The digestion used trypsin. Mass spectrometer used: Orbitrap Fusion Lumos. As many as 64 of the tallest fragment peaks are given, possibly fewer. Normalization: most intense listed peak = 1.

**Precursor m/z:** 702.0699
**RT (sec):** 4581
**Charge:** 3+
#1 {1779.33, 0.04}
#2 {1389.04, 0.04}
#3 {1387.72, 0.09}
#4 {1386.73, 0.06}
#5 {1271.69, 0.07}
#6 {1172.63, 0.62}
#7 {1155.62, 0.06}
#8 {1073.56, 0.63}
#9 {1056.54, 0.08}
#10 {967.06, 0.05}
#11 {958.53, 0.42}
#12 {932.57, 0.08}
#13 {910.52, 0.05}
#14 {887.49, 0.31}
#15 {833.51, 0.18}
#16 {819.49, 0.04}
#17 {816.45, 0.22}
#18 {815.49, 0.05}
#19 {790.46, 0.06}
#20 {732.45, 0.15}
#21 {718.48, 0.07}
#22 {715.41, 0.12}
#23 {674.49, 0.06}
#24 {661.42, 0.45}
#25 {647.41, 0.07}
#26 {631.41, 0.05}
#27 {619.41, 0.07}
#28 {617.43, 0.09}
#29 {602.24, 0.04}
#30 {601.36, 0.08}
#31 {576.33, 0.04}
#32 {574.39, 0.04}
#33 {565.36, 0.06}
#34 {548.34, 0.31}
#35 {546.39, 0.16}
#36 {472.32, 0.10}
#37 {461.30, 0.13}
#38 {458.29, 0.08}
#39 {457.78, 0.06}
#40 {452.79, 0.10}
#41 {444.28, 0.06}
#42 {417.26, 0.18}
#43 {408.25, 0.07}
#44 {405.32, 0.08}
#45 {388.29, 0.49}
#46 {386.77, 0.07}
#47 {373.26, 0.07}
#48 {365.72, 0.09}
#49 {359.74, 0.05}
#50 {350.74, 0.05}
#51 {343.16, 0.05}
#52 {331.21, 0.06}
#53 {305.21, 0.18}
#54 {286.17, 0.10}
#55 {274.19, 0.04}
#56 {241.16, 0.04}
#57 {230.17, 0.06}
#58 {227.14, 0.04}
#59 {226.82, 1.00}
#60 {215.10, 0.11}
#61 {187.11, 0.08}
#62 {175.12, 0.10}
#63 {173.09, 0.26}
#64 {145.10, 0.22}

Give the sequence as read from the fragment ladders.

Precursor m/z = 702.0699, charge = 3+, neutral mass = 2103.188 Da.

y ions, from the C-terminus, starting at water plus a proton (19.018):
y1 175.12: +156.10 = R
y2 274.19: +99.07 = V
y3 373.26: +99.07 = V
y4 472.32: +99.06 = V
y5 601.36: +129.04 = E
y6 715.41: +114.05 = N
y7 816.45: +101.04 = T
y8 887.49: +71.04 = A
y9 958.53: +71.04 = A
y10 1073.56: +115.03 = D
y11 1172.63: +99.07 = V
y12 1271.69: +99.06 = V
y13 1386.73: +115.04 = D
The whole peptide (MH+) lies 717.47 above the last y ion, matching an open gap

Take a proton (1.007) as the start and read the b series from the N-terminus:
b2 173.09: +172.08 = a gap, perhaps A + T
b3 286.17: +113.08 = L/I
b4 718.48: +432.31 = K(+304.21)
b5 833.51: +115.03 = D
b6 932.57: +99.06 = V

Combined: {172.08}LK(tmtpro)DVVDAATNEVVVR. These steps give only the mass of each gap. Any L could be I.

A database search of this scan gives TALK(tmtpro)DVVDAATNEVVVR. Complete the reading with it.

- TA: calculated 172.085, observed 172.08
The peptide's calculated mass is 2103.186 Da.

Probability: 0.99
Assignments: a(2) at 145.10; b(2) at 173.09; y(1) at 175.12; internal DV-CO at 187.11; internal DV at 215.10; y(2) at 274.19; b(3) at 286.17; cleaved tag at 305.21; internal NEV at 343.16; b(4)-H2O 2+ at 350.74; b(4) 2+ at 359.74; y(3) at 373.26; b(5)-H2O 2+ at 408.25; b(5) 2+ at 417.26; b(6)-H2O 2+ at 457.78; y(4) at 472.32; internal LK(tmtpro) at 546.39; internal K(tmtpro)D at 548.34; y(5) at 601.36; internal ALK(tmtpro) at 617.43; internal K(tmtpro)DV at 647.41; internal LK(tmtpro)D at 661.42; y(6) at 715.41; b(4) at 718.48; b(5)-H2O at 815.49; y(7) at 816.45; b(5) at 833.51; y(8) at 887.49; b(6) at 932.57; y(9) at 958.53; y(10)-NH3 at 1056.54; y(10) at 1073.56; y(11) at 1172.63; y(12) at 1271.69; y(13) at 1386.73